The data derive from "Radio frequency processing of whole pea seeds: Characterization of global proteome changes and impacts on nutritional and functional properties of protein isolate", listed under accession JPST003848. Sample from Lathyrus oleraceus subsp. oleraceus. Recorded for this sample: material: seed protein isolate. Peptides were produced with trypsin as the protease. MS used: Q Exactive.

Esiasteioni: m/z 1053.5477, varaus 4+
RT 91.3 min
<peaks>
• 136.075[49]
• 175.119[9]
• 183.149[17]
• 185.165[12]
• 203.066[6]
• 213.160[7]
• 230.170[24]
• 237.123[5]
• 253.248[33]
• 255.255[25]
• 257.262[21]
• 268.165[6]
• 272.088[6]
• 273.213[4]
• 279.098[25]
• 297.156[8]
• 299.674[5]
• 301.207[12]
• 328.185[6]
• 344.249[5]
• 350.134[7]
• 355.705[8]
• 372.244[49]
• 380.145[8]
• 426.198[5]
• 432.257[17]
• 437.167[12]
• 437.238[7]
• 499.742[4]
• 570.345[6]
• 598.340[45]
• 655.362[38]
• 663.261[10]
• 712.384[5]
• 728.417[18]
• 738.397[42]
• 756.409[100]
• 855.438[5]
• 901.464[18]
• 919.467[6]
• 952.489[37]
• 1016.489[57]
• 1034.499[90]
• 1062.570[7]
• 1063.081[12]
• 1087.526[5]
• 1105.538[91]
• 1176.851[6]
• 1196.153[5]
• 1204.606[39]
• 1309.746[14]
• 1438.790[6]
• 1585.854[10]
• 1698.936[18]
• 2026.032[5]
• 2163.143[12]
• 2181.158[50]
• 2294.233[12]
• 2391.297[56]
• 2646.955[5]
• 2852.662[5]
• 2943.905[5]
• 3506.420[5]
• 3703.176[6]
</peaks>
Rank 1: (+229.16)-AAPEGTYDAVIVDSSDPIGPAQELFEK(+229.16)PFFESVAR
Probability: 0.99
Runners-up: none in contention
Modifications: a TMT 6/10/11-plex tag on the N-terminus and a TMT 6/10/11-plex tag on K27
Calculated monoisotopic mass: 4210.1516 Da
Error: +2.4 ppm
Bonds covered: 21 of 34
Observed mass: 4210.162 Da
Order taken from the database: P3-E4, I11-D16, P20-E23, F29-E31, S32-A34
Annotation: 756.41 b6, 1105.54 b9, 1034.50 b8, 1016.49 b8-H2O, 2391.30 y19, 2181.16 y17, 136.08 imm(Y), 372.24 b2, 598.34 b4, 738.40 b6-H2O, 1204.61 b10, 655.36 b5, 952.49 y8, 279.10 int YD, 230.17 tag ion, 901.46 b7-H2O, 1698.94 y12, 728.42 a6, 432.26 y4, 1309.75 y9, 437.17 int GTYD, 1063.08 y16^2+i, 2294.23 y18, 2163.14 y17-H2O, 185.17 int VI-CO, 301.21 b1, 1585.85 y11, 663.26 int PEGTYD, 175.12 y1, 380.15 int TYD, 297.16 int PAQ, 350.13 int YDA, 213.16 int VI, 1062.57 y16^2, 919.47 b7, 203.07 int DS, 328.19 int IVD, 1438.79 y10, 570.35 a4, 268.17 int PIG, 1196.15 y19^2, 344.25 a2, 426.20 int PAQE, 1087.53 b9-H2O, 855.44 y7, 273.21 a1